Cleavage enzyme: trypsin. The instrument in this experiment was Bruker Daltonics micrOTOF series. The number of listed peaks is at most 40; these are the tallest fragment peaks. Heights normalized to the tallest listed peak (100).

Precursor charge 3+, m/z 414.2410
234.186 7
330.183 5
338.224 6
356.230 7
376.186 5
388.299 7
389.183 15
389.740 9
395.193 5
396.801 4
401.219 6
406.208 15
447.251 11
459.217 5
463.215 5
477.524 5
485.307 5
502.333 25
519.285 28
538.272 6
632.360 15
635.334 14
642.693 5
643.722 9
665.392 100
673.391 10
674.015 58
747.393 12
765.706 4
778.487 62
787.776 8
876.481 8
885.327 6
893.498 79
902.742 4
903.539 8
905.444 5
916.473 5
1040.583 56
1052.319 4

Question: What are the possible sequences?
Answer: TVFDIYNKIK, 0.99

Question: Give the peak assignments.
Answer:
330.18 b3-H2O
376.19 int. FDI
388.30 y3
389.74 y6^2
406.21 int. YNK
447.25 y7^2
463.22 b4
485.31 y4-NH3
502.33 y4
519.29 int. IYNK
665.39 y5
778.49 y6
876.48 y7-NH3
893.50 y7
1040.58 y8

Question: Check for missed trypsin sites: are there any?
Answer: 1, located after K8.